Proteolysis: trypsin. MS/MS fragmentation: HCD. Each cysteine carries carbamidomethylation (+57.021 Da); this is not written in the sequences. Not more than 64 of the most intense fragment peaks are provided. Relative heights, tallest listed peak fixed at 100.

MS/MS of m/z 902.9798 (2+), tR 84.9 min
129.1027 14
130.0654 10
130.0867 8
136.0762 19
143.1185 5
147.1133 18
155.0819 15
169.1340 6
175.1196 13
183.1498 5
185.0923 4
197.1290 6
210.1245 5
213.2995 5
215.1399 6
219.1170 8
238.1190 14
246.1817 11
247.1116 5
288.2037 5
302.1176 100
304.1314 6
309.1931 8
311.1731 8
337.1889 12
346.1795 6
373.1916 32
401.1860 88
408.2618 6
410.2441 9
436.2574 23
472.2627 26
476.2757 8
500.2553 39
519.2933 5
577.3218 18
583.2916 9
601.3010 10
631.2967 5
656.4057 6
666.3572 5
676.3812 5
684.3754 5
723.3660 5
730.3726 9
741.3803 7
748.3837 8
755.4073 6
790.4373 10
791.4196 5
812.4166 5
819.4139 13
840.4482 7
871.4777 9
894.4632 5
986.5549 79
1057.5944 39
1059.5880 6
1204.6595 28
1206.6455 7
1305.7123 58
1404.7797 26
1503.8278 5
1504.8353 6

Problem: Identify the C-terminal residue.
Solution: That is lysine (K).

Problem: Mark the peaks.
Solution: 129.1027: y1-H2O, 130.0867: y1-NH3, 147.1133: y1, 155.0819: b2, 169.1340: internal PV-CO, 197.1290: internal PV, 219.1170: internal M[+15.9949]V-CO, 238.1190: b3-CH4SO, 246.1817: y2, 247.1116: internal M[+15.9949]V, 302.1176: b3, 304.1314: internal GM[+15.9949]V, 311.1731: internal PVN, 337.1889: b4-CH4SO, 346.1795: internal M[+15.9949]VV, 373.1916: a4, 401.1860: b4, 410.2441: internal PVNV, 436.2574: b5-CH4SO, 472.2627: a5, 476.2757: y4, 500.2553: b5, 577.3218: y5, 583.2916: b6-H2O, 601.3010: b6, 684.3754: b7-CH4SO, 755.4073: b8-CH4SO, 790.4373: y7, 791.4196: a8, 819.4139: b8, 894.4632: parent-NH3(2+), 986.5549: y9, 1057.5944: y10, 1204.6595: y11, 1305.7123: y12, 1404.7797: y13

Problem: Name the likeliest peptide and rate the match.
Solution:
#1 PGM[+15.9949]VVTFAPVNVTTEVK (firm, 98%)

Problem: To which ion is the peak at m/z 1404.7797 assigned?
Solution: mz=1404.7797; ion=y13; description=the last 13 residues (VTFAPVNVTTEVK), charge 1+

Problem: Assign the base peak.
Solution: The signal at m/z 302.1176 is annotated b3: the first 3 residues (PGM), charge 1+.

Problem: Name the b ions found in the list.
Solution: b2, b3, b4, b5, b6 and b8.

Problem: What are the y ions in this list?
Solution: y1, y2, y4, y5, y7, y9, y10, y11, y12 and y13.